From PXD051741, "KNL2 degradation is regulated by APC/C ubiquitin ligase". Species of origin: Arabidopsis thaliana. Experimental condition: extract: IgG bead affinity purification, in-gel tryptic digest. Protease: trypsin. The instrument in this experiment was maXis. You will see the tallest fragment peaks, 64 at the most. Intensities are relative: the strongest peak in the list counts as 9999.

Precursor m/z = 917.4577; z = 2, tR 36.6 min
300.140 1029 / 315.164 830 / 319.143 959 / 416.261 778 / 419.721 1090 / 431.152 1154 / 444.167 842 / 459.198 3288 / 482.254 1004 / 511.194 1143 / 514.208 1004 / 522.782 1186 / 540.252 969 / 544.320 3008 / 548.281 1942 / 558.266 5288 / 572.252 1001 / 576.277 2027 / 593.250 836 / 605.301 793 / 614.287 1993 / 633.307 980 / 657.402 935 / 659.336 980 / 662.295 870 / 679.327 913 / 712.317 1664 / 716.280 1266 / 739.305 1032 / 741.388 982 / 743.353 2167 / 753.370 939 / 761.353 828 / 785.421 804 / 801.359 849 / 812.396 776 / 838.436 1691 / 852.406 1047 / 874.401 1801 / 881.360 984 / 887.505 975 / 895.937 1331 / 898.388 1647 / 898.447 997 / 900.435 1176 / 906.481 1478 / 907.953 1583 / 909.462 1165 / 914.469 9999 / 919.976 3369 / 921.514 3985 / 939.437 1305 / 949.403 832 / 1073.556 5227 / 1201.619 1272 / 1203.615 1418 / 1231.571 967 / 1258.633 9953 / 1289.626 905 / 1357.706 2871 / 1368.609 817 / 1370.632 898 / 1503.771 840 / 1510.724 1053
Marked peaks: y3 416.261, b6-H2O 459.198, y4 544.320, a7 548.281, b7-H2O 558.266, b7 576.277, a8 605.301, b8 633.307, y5 657.402, b10-H2O 743.353, b10 761.353, y7 887.505, y9 1073.556, y11 1201.619, y12 1258.633, y13 1357.706
Suggested sequence: GTGGGFVGGAGETELQLQR [very strong, 99%]
Modifications: none
Molecular formula: C77H124N24O28
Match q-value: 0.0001
Observed mass: 1832.901 Da